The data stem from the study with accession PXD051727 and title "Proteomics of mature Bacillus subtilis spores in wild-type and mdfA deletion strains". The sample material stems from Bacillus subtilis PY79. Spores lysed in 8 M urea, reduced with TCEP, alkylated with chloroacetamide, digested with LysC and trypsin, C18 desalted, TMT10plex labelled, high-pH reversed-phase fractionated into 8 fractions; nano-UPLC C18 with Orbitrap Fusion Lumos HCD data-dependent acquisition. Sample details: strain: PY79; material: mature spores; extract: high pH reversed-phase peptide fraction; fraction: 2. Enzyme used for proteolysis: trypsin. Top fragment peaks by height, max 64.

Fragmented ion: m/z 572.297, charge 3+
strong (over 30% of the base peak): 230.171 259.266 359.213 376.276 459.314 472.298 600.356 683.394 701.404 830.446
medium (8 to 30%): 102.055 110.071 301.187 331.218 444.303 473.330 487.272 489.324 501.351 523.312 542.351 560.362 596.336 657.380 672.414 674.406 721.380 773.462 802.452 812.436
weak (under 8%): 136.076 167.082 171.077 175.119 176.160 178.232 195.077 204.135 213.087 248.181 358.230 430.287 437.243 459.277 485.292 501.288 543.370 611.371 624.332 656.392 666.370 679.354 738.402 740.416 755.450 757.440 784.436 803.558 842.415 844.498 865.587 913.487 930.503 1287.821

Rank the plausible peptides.
1. [TMT6plex]-EIQTEM[Oxidation]NTM[Oxidation]K[TMT6plex] (prob. 99%)

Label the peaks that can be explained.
{"600.356": "b3", "230.171": "whole tag", "472.298": "b2", "376.276": "y1", "459.314": "y2-CH4SO", "830.446": "b5", "359.213": "b1", "701.404": "b4", "683.394": "b4-H2O", "674.406": "y4-CH4SO", "523.312": "y2", "560.362": "y3-CH4SO", "802.452": "a5", "812.436": "b5-H2O", "444.303": "a2", "331.218": "a1", "721.380": "y4-NH3", "102.055": "imm. E", "913.487": "b6-CH4SO", "738.402": "y4"}

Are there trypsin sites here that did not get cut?
No missed sites.

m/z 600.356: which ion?
Peak at m/z 600.356, assigned b3: the first 3 residues (EIQ), charge 1+.

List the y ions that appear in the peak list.
y1, y2 and y4.

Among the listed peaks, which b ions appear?
b1, b2, b3, b4 and b5.